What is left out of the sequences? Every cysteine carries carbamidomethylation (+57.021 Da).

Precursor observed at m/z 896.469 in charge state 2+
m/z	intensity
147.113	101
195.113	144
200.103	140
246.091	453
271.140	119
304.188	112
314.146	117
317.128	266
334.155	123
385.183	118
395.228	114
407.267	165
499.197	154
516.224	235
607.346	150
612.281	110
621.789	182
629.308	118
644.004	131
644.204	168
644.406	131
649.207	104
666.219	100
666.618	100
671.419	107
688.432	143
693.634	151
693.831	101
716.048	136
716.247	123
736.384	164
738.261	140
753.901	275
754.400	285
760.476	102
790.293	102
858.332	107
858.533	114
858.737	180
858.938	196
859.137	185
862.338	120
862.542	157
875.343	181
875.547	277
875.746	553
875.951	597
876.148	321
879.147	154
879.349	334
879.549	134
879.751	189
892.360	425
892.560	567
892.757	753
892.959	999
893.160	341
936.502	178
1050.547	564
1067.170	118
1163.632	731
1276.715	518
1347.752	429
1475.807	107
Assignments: 147.113 -> y1, 407.267 -> y3, 607.346 -> y5, 736.384 -> y6, 936.502 -> y8, 1050.547 -> y9, 1163.632 -> y10, 1276.715 -> y11, 1347.752 -> y12, 1475.807 -> y13, 246.091 -> b2, 317.128 -> b3, 516.224 -> b5, 629.308 -> b6, 499.197 -> b5-NH3, 612.281 -> b6-NH3, 271.140 -> int AQA, 314.146 -> int NAQ, 385.183 -> int NAQA
Top candidate: MNAQAIINSIEAEFLK
How sure: 99%
Modifications: none | Elemental formula: C79H130N20O25S | Calculated monoisotopic mass: 1790.9237 Da | Matched intensity: 32% | Protein match: Large ribosomal subunit protein bL19 (rplS, P36239) | Location: 3-18 | Neutral mass: 1790.923 Da | Cleavage: one end was not made by the enzyme | Residues the ladder does not order: M1-N2, S9-I10, A12-E13, F14-L15

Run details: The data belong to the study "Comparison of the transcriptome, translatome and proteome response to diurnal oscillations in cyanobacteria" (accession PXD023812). The sample was sourced from Synechocystis sp. PCC 6803 substr. GT-I. The digest was prepared with trypsin. These are HCD spectra acquired on Q Exactive HF.